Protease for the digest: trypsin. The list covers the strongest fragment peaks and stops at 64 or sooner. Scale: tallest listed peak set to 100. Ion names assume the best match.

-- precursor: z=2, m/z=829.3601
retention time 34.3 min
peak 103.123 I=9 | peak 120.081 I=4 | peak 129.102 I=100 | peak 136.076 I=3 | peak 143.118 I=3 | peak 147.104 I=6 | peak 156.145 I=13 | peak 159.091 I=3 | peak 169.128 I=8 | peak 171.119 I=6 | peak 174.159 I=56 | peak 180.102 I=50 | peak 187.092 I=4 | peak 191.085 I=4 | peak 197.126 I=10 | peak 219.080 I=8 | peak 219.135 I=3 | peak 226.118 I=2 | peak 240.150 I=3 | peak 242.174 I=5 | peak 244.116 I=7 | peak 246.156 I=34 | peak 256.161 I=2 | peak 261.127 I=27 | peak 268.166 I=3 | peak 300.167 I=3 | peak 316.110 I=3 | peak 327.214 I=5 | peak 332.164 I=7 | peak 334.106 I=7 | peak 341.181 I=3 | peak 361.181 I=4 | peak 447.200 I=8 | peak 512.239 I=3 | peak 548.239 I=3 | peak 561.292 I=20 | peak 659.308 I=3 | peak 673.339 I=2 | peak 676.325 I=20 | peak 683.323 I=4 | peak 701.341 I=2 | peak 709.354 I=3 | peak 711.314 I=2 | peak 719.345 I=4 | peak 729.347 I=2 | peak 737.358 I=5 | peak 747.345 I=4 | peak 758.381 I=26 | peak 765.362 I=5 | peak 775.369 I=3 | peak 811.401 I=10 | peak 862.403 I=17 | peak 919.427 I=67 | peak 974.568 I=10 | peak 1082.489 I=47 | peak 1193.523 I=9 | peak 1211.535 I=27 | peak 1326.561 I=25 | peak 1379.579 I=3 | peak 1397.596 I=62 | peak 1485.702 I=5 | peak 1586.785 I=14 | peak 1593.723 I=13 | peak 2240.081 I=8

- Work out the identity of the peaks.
  imm(Y) = 136.076; imm(W) = 159.091; internal M[Oxidation]A-CO = 191.085; b2-CH4SO = 197.126; internal M[Oxidation]A = 219.080; y2 = 246.156; b2 = 261.127; b3-CH4SO = 268.166; b3 = 332.164; internal M[Oxidation]AD = 334.106; y3 = 361.181; b5-CH4SO = 512.239; y6 = 676.325; y7 = 862.403; y8 = 919.427; y9 = 1082.489; y10-H2O = 1193.523; y10 = 1211.535; y11 = 1326.561; y12-H2O = 1379.579; y12 = 1397.596

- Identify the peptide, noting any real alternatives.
  IM[Oxidation]ADEYGWDVTDAR (99%)